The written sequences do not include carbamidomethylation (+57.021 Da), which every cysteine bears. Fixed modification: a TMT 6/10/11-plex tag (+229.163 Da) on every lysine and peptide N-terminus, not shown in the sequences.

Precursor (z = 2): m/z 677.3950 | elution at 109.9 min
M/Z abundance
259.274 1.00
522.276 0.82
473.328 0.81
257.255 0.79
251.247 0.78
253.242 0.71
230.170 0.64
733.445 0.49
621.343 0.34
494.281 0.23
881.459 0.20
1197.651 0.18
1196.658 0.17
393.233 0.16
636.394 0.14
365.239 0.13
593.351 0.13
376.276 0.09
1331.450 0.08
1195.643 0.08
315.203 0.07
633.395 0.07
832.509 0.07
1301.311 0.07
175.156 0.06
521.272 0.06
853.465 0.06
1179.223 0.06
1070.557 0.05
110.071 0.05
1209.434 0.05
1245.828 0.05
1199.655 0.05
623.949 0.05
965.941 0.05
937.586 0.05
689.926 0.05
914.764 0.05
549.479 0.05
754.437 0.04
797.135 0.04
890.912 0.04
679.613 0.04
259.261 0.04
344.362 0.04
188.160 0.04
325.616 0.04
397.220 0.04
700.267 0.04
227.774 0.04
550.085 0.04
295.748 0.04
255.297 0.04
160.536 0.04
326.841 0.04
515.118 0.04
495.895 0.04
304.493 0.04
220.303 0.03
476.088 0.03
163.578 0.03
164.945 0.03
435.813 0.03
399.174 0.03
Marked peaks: 376.28 [y_1] | 473.33 [y_2] | 636.39 [y_3] | 733.45 [y_4] | 832.51 [y_5] | 393.23 [b_1] | 522.28 [b_2] | 621.34 [b_3] | 881.46 [b_5] | 365.24 [a_1] | 494.28 [a_2] | 593.35 [a_3] | 853.47 [a_5] | 230.17 [whole tag]
Putative IDs:
1. YEVPYPK - very strong
Formula: C60[13C]8H102N10[15N]2O16 | Calculated mass: 1352.7746 Da | Matched intensity: 43% | Cleavages seen: 6 of 6 | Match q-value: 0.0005 | Protein match: Glutathione S-transferase 3, mitochondrial (MGAL_10B059647, A0A8B6H2G0) | Position in protein: 39-45 | Organism: Mytilus galloprovincialis | Order taken from the database: none

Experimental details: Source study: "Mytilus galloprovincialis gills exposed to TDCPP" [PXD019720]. Sample source (organism): Mytilus galloprovincialis. Recorded for this sample: run type: fraction series; material: gills; mixed conditions: control, solvent control (acetone) and TDCPP 10 µg/L at 7 and 28 days; extract: high pH reversed-phase peptide fraction; fraction: fraction 4. Digest: trypsin. Tandem mass spectra were obtained on LTQ Orbitrap Elite.